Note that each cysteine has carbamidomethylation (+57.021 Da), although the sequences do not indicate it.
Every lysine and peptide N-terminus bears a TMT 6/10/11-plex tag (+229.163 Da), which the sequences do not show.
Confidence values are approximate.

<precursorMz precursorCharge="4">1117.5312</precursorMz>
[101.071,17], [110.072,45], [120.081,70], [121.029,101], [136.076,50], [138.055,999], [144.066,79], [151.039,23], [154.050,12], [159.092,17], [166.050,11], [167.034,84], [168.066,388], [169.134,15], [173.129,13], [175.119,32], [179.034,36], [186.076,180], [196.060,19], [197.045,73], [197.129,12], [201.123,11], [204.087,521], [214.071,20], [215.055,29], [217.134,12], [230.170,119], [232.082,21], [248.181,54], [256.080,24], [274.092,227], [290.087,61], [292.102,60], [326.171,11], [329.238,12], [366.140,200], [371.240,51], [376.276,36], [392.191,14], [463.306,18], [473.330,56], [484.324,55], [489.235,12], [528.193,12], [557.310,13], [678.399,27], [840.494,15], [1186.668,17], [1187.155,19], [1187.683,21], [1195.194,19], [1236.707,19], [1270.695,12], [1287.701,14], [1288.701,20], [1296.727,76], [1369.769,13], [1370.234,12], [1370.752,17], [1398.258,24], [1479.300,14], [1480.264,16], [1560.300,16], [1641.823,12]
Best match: VTNETLTLTFTVLQDIPVR, glycosylated (about 2077 Da of glycan, composition uncertain), taking the precursor as the M+1 isotope peak (0.90)
Assignments: 101.071 is Q immonium, 120.081 is F immonium, 138.055 is ox HexNAc fragment, 144.066 is ox HexNAc fragment, 168.066 is ox HexNAc-2H2O, 169.134 is internal PV-CO, 173.129 is internal TV-CO, 175.119 is y_1, 186.076 is ox HexNAc-H2O, 197.129 is internal PV, 201.123 is internal TV, 204.087 is ox HexNAc, 230.170 is intact tag, 326.171 is internal DIP, 329.238 is b_1, 366.140 is ox HexHexNAc, 371.240 is y_3, 484.324 is y_4, 528.193 is ox Hex2HexNAc, 840.494 is y_7, 1187.683 is y_10, 1296.727 is Y1^2, 1398.258 is Y2^2, 1560.300 is Y4^2

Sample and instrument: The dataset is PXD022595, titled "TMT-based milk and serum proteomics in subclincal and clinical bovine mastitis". The origin of the sample is Bos taurus. Conditions of this sample: material: serum. The digest was prepared with trypsin. The peptides were measured on Q Exactive.